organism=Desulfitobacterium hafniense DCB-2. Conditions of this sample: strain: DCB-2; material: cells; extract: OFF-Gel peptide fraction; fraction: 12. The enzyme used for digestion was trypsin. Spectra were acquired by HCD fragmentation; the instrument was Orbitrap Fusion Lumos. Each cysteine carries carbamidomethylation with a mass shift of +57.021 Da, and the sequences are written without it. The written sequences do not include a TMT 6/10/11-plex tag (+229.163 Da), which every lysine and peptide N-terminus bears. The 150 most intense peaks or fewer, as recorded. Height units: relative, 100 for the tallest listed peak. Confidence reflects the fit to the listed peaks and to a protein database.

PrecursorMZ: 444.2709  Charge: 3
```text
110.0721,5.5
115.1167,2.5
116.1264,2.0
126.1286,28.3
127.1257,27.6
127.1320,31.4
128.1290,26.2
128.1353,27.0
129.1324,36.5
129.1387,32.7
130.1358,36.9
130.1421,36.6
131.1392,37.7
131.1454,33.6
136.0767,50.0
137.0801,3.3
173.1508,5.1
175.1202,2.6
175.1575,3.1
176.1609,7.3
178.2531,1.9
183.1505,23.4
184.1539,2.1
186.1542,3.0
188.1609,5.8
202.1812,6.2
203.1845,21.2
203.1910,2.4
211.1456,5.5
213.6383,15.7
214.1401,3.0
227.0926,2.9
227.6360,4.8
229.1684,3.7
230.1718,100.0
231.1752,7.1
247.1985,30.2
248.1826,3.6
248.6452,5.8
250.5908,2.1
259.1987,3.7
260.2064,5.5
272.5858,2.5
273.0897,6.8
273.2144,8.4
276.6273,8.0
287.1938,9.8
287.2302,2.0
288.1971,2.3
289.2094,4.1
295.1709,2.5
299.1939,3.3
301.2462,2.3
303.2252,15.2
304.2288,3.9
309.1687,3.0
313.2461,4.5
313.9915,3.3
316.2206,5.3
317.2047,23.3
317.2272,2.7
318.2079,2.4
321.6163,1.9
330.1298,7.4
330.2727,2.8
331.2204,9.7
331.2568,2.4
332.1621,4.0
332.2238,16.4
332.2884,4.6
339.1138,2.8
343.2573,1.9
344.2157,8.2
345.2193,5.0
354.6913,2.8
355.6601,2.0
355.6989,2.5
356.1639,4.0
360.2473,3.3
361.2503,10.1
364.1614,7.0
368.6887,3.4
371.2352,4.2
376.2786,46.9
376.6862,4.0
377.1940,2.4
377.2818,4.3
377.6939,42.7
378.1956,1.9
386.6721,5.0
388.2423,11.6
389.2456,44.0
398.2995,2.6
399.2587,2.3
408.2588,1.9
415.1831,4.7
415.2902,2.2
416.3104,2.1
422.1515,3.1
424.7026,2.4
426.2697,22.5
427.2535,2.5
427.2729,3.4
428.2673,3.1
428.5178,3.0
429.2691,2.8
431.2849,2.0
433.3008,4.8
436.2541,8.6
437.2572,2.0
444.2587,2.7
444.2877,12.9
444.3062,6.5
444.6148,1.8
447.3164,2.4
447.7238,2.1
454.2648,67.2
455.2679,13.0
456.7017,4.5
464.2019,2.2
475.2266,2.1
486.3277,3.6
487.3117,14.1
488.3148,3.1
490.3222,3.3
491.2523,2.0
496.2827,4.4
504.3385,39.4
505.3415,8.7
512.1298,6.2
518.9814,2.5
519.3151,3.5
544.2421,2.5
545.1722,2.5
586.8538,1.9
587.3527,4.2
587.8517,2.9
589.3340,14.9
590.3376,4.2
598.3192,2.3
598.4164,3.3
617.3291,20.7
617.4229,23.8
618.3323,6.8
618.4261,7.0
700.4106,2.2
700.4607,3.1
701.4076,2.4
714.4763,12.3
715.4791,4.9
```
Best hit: SHYPLQK (confidence 0.99)
Modified residues: only the fixed ones | Mass error: +7.4 ppm | Backbone bonds with an ion: 6 of 6 | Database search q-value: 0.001 | Stretches of unproven order: none
Ion assignments:
immonium H: 110.0721
reporter: 126.1286
reporter: 127.1257
reporter: 127.1320
reporter: 128.1290
reporter: 128.1353
reporter: 129.1324
reporter: 129.1387
reporter: 130.1358
reporter: 130.1421
reporter: 131.1392
reporter: 131.1454
immonium Y: 136.0767
immonium Y M+1: 137.0801
b2^2+: 227.6360
tag ion: 230.1718
tag ion M+1: 231.1752
a1: 289.2094
b3^2+: 309.1687
b1: 317.2047
b1 M+1: 318.2079
y1: 376.2786
y1 M+1: 377.2818
a2: 426.2697
a2 M+1: 427.2729
b2-18: 436.2541
b2-18 M+1: 437.2572
b2: 454.2648
b2 M+1: 455.2679
y2-18: 486.3277
y2-17: 487.3117
y2-17 M+1: 488.3148
y2: 504.3385
y2 M+1: 505.3415
a3: 589.3340
a3 M+1: 590.3376
b3: 617.3291
y3: 617.4229
b3 M+1: 618.3323
y3 M+1: 618.4261
y4: 714.4763
y4 M+1: 715.4791